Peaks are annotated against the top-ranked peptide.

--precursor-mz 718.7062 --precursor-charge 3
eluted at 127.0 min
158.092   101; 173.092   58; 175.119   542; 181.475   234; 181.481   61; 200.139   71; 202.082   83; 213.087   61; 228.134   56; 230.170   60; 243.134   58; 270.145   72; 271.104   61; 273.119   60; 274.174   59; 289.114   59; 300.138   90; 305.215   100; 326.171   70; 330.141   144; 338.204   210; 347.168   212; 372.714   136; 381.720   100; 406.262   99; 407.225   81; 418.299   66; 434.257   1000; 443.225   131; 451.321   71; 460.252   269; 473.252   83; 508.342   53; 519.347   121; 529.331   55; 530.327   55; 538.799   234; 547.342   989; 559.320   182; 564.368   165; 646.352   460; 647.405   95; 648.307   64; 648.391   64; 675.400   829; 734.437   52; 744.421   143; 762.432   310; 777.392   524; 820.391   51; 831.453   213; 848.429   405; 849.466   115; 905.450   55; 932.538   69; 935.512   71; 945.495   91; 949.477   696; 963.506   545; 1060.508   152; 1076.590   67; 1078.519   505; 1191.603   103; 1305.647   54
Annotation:
175.119 y1
347.168 y3
460.252 y4
559.320 y5
646.352 y6
777.392 y7
848.429 y8
949.477 y9
1078.519 y10
1191.603 y11
1305.647 y12
434.257 b1
547.342 b2
675.400 b3
762.432 b4
849.466 b5
963.506 b6
1076.590 b7
158.092 y1-NH3
273.119 y2-NH3
330.141 y3-NH3
443.225 y4-NH3
1060.508 y10-H2O
529.331 b2-H2O
744.421 b4-H2O
831.453 b5-H2O
945.495 b6-H2O
406.262 a1
519.347 a2
647.405 a3
734.437 a4
935.512 a6
173.092 internal TA
200.139 internal NL-CO
202.082 internal SN
228.134 internal NL
243.134 internal LE
271.104 internal SSN-H2O
289.114 internal SSN
305.215 intact tag
Ranking:
* [TMTpro]-EIQSSNLETAMSVIGDR	99%
PTMs: a TMTpro tag on the N-terminus
Chemical formula: C83[13C]7H153N23[15N]2O33S
Cleavages seen: 15 of 16
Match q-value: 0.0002
Observed mass: 2153.097 Da
Stretches of unproven order: G15-D16

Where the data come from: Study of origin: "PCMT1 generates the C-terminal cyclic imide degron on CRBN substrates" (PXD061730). Species listed for the study: Homo sapiens and Mus musculus. Recorded for this sample: run type: fraction series; material: hippocampus; tmt channels: wild type and Crbn knockout mice (4 each); fraction: 4. Protease for the digest: trypsin. Precursors were fragmented using HCD; instrument: Orbitrap Eclipse.